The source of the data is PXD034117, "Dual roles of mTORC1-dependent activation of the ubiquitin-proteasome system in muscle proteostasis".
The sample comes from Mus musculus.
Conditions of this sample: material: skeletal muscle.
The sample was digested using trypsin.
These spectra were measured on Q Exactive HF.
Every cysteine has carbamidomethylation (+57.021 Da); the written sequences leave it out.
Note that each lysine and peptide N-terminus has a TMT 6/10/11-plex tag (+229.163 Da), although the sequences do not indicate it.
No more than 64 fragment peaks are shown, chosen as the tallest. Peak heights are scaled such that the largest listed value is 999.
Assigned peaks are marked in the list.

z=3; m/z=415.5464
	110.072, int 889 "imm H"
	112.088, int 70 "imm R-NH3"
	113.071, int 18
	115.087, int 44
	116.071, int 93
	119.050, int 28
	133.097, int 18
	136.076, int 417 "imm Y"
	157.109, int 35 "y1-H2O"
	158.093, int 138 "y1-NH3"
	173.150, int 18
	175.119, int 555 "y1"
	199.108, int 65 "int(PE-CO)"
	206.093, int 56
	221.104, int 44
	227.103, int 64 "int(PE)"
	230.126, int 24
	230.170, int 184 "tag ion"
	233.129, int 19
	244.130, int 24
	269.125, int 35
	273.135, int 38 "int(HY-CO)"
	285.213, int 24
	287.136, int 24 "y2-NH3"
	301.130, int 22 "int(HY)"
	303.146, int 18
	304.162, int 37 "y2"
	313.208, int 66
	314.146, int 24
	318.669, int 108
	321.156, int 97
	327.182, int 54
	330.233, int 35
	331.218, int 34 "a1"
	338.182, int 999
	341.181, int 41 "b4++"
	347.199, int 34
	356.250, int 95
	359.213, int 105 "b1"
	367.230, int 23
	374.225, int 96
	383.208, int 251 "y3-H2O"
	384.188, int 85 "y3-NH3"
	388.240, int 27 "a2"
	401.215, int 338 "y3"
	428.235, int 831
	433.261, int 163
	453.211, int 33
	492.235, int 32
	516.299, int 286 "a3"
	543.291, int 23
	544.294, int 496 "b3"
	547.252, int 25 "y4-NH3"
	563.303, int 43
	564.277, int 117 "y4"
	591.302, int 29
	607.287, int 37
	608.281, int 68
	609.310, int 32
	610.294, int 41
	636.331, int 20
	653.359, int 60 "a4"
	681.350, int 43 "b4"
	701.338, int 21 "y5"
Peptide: EGQHYPER
Confidence: 0.99
Formula: C51[13C]4H82N15[15N]O17
Explained intensity: 56%
Precursor neutral mass: 1243.617 Da